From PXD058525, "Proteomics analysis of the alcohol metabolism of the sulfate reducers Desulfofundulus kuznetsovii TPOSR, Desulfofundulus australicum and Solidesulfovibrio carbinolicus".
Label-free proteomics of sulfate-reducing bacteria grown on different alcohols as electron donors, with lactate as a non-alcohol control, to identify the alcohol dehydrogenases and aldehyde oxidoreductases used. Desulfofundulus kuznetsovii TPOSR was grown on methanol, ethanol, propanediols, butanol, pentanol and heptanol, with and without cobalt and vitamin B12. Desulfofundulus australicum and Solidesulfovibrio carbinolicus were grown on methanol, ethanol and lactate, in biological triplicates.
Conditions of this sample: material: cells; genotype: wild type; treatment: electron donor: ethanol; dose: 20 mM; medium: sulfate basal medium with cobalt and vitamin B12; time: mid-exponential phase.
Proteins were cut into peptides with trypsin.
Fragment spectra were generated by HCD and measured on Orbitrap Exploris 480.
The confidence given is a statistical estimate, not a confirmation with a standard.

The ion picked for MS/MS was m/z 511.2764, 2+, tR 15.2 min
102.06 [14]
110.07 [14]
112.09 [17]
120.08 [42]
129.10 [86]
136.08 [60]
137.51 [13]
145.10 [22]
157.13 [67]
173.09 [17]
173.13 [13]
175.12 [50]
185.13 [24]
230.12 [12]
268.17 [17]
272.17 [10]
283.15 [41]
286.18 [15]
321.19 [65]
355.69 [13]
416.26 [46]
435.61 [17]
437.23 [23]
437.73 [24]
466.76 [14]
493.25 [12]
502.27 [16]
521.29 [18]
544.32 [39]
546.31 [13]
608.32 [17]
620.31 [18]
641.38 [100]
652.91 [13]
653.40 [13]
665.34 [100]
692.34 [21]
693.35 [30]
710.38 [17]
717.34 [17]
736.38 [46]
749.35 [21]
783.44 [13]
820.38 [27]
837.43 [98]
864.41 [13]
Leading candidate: AITAGSGFAAR (99%)
Formula: C44H72N14O14
Precursor mass error: +2.9 ppm
Bond coverage: 6 of 10
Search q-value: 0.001
From protein: Translocation and assembly module TamB C-terminal domain-containing protein (C3Y92_15395, A0A4P6I3R0)
Observed mass: 1020.538 Da
Assignments:
  112.09 imm. R-NH3
  120.08 imm. F
  157.13 a2
  175.12 y1
  185.13 b2
  230.12 int TAG
  268.17 b3-H2O
  286.18 b3
  466.76 y10-H2O++
  502.27 parent-H2O++
  521.29 y5
  608.32 y6
  665.34 y7
  736.38 y8
  837.43 y9